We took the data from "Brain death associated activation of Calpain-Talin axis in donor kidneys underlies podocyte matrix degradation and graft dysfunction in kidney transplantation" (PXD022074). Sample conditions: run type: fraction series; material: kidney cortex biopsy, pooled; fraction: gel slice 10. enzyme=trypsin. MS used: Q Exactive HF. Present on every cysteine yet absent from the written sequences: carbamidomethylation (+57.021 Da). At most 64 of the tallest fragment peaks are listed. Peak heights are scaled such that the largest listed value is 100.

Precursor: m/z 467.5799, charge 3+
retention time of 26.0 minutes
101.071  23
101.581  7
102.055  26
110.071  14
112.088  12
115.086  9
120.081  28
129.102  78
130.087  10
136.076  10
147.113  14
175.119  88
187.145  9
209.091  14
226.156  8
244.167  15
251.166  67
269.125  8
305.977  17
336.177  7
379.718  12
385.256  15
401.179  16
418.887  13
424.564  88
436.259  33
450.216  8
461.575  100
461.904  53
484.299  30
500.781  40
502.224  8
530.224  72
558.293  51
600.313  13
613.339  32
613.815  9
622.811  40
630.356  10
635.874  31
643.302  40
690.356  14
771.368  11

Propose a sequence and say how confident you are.
ERDELQEGLRR
Match confidence: secure, 99%

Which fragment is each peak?
461.575 p-H2O 3+ | 175.119 y1 | 424.564 y10 3+ | 530.224 b4 | 251.166 y4 2+ | 461.904 p-NH3 3+ | 558.293 y9 2+ | 643.302 b5 | 500.781 y8 2+ | 436.259 y7 2+ | 613.339 y5-NH3 | 484.299 y4-NH3 | 102.055 a1 | 101.071 imm Q | 401.179 b3 | 112.088 imm R-NH3 | 379.718 y6 2+ | 771.368 b6 | 630.356 y5 | 613.815 b10 2+ | 502.224 a4 | 269.125 b2-NH3